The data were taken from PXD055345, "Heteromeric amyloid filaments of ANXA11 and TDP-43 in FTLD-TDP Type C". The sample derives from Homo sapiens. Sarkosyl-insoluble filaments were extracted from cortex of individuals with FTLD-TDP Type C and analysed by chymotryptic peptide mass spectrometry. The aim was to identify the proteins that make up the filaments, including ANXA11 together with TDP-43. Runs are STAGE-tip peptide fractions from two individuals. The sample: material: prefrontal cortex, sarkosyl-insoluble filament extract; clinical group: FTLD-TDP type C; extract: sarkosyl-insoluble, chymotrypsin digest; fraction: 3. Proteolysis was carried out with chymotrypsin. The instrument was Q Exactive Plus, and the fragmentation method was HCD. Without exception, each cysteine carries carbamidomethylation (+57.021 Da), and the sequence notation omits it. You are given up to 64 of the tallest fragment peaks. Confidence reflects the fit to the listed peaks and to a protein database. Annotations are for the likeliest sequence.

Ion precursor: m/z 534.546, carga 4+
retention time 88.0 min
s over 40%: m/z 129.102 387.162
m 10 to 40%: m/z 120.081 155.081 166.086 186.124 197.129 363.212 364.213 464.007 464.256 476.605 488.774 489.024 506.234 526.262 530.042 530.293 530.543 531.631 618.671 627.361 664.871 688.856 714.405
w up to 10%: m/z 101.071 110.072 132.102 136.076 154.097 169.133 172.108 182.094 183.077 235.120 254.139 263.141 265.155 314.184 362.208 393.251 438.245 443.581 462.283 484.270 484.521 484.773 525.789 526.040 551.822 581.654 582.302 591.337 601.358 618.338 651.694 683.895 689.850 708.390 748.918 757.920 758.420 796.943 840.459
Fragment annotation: 101.071 is a1, 110.072 is Imm-H, 120.081 is Imm-F, 166.086 is y1, 172.108 is a2, 182.094 is b2-H2O, 183.077 is b2-NH3, 197.129 is y3^2, 263.141 is b6-H2O^2, 265.155 is y2, 314.184 is y5^2, 363.212 is int PHK, 393.251 is y3, 438.245 is b5-H2O, 462.283 is int PHKV, 484.773 is y17^4, 526.262 is b6-NH3, 530.042 is precursor-H2O^4, 530.293 is precursor-NH3^4, 530.543 is precursor-NH3^4 M+1, 531.631 is y13^3, 627.361 is y5, 683.895 is y11^2, 689.850 is b13-NH3^2, 796.943 is y13^2, 840.459 is y14^2
Call: QAAGKSPEDLERLLPHKVF (high, 90%)
Molecular formula: C96H155N27O28 | Calculated monoisotopic mass: 2134.1535 Da | Explained intensity: 39% | Bonds covered: 8 of 18 | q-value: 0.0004 | From protein: Glucose-6-phosphate isomerase (GPI, P06744) | Position in protein: 450-468 | Organism: Homo sapiens | Measured neutral mass: 2134.155 Da | Stretches of unproven order: Q1-A2, A3-K5, P7-E8, D9-L14, P15-H16